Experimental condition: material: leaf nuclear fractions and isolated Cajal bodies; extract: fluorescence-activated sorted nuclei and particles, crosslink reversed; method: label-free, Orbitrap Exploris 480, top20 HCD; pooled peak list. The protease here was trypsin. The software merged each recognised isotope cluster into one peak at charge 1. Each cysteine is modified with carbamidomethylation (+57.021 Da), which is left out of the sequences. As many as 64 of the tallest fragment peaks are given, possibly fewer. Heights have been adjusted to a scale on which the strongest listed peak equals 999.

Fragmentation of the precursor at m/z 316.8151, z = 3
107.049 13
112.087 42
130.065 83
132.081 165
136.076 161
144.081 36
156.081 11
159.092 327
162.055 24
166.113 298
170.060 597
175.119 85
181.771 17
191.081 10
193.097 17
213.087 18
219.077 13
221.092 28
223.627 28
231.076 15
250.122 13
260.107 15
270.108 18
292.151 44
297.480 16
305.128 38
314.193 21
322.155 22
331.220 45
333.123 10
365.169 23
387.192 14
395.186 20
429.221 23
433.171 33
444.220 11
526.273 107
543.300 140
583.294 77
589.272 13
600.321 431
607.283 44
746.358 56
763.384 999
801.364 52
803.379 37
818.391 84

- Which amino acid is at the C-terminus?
  It is arginine (R).

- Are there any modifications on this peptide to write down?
  Nope.

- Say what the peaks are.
  175.119 y_1+ +R | 331.220 y_2+ +R | 166.113 y_2++ | 223.627 y_3++ +D | 543.300 y_4+ +P | 314.193 y_2-NH3+ | 429.221 y_3-NH3+ | 526.273 y_4-NH3+ | 112.087 immonium R-NH3

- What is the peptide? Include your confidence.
  SACSPDRR (confident)